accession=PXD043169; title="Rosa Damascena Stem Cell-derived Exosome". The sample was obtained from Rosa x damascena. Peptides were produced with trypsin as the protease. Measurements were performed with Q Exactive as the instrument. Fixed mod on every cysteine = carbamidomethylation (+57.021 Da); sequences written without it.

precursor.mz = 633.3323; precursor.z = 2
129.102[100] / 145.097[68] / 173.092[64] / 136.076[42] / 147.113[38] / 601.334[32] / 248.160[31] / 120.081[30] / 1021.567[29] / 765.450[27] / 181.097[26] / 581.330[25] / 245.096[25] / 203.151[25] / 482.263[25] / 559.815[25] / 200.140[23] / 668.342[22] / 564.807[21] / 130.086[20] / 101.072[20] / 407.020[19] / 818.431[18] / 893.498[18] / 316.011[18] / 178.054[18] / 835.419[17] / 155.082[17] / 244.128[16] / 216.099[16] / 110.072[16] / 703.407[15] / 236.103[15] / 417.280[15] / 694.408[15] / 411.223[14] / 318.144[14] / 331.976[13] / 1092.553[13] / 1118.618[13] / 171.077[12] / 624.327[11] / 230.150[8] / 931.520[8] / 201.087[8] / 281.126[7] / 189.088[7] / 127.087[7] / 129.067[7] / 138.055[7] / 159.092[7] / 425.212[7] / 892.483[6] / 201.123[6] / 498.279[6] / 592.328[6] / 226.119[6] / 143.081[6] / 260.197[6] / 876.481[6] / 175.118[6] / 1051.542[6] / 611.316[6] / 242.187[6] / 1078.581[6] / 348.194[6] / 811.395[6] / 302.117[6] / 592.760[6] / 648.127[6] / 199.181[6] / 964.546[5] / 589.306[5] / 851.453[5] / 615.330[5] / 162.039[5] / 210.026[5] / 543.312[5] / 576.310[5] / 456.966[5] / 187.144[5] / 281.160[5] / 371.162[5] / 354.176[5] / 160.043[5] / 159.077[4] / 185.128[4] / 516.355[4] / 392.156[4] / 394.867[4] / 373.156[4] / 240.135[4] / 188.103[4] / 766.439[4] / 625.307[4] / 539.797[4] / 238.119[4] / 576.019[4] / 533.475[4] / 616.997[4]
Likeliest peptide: M[+15.9949]PGAQAIVAYTK - 99%
Formula: C56H92N14O17S
Mass error: +1.2 ppm
Intensity explained: 43%
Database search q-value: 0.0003
Observed mass: 1264.650 Da
Order not shown by the fragments: none
Interpreted peaks: 101.07 imm. Q, 129.10 y1-H2O, 130.09 y1-NH3, 136.08 imm. Y, 147.11 y1, 181.10 b2-CH4SO, 226.12 int. PGA, 230.15 y2-H2O, 238.12 b3-CH4SO, 245.10 b2, 248.16 y2, 302.12 b3, 354.18 int. PGAQ, 373.16 b4, 411.22 y3, 425.21 int. PGAQA, 482.26 y4, 559.82 y11²⁺, 581.33 y5, 601.33 prec-CH4SO²⁺, 624.33 prec-H2O²⁺, 694.41 y6, 765.45 y7, 876.48 y8-NH3, 893.50 y8, 964.55 y9, 1021.57 y10, 1118.62 y11